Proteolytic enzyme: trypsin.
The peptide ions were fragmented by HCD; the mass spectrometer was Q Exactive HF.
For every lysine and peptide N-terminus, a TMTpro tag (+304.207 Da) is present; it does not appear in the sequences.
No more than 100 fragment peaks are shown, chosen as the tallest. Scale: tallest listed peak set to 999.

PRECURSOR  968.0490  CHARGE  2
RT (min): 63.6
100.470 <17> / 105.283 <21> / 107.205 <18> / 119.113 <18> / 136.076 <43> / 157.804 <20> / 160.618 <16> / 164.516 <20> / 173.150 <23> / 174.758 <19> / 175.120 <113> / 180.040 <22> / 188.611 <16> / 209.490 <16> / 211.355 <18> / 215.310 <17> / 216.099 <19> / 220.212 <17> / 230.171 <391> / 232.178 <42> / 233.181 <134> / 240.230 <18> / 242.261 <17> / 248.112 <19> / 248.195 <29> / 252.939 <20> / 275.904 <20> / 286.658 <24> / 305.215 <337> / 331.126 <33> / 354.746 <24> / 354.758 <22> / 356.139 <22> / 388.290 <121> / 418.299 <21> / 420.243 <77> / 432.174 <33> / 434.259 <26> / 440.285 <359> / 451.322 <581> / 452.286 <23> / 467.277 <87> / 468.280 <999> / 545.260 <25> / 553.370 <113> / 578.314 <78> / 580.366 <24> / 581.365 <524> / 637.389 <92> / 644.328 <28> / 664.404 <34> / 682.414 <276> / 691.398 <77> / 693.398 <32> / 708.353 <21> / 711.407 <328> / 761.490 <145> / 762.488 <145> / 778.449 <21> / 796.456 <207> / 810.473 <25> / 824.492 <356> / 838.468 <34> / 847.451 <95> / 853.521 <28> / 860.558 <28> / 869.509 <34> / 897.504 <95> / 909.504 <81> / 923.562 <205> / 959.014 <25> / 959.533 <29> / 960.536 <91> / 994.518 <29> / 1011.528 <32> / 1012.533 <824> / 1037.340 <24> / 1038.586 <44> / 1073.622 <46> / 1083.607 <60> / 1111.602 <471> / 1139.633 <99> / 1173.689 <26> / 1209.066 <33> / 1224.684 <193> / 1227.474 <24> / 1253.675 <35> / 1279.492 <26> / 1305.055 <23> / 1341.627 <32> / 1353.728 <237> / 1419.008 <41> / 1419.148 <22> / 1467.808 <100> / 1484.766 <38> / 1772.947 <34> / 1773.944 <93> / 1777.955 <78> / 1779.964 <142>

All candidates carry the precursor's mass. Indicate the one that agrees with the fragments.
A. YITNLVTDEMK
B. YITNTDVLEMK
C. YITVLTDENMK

B fits best.

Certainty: near certain
Fragment annotation:
136.076 immonium Y
216.099 int TN
305.215 intact tag
331.126 int NTD
432.174 int TNTD
440.285 a1
451.322 y1
468.280 b1
553.370 a2
581.365 b2
664.404 b3-H2O
682.414 b3
693.398 y3-H2O
711.407 y3
778.449 b4-H2O
796.456 b4
824.492 y4
869.509 a5
897.504 b5
923.562 y5
959.533 prec-NH3++
994.518 b6-H2O
1012.533 b6
1038.586 y6
1083.607 a7
1111.602 b7
1139.633 y7
1224.684 b8
1253.675 y8
1353.728 b9
1467.808 y10
1484.766 b10